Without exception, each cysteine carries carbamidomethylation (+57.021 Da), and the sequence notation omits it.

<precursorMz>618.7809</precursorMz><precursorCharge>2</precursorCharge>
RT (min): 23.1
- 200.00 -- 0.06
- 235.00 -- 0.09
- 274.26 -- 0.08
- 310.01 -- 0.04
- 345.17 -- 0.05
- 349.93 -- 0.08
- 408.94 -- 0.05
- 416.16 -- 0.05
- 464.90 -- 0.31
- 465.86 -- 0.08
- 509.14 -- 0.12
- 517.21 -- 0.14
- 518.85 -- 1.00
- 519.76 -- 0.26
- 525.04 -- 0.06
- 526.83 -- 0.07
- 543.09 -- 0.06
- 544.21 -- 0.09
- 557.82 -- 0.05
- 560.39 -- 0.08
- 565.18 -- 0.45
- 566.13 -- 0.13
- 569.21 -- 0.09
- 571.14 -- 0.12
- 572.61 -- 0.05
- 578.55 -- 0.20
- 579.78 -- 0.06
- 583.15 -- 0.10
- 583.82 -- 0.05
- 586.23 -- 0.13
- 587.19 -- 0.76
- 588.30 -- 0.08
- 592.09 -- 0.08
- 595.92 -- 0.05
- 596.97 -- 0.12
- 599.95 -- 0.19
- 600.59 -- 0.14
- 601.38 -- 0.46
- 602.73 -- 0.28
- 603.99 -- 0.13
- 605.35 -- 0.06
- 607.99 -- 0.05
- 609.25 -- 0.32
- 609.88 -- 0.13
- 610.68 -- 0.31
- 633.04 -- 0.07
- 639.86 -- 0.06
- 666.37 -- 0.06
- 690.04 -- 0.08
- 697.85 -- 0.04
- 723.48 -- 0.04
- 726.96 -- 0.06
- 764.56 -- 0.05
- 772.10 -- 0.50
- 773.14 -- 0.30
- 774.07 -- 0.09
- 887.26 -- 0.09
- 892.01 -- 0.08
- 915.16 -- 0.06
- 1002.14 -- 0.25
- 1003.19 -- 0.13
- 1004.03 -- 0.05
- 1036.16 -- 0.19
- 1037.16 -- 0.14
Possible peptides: {"SM[+15.9949]DDPASTAAVR": "near certain"}
Calculated monoisotopic mass: 1235.5452 Da
Precursor error: +1.6 ppm
Matched intensity: 27%
Cleavages seen: 7 of 11
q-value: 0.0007
Precursor neutral mass: 1235.547 Da
Peptide ends: one end was not made by the enzyme
Peak identities: 772.10 = y8, 610.68 = precursor-NH3++, 464.90 = b4, 773.14 = y8 isotope, 1002.14 = y10, 517.21 = y5, 603.99 = y6, 1003.19 = y10 isotope, 235.00 = b2, 887.26 = y9, 465.86 = b4 isotope, 892.01 = b9, 349.93 = b3, 633.04 = b6, 416.16 = y4

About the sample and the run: The proteins were cleaved with trypsin. Ion dissociation was performed by CID. Fragments were measured at unit resolution, so match them within 0.5 m/z.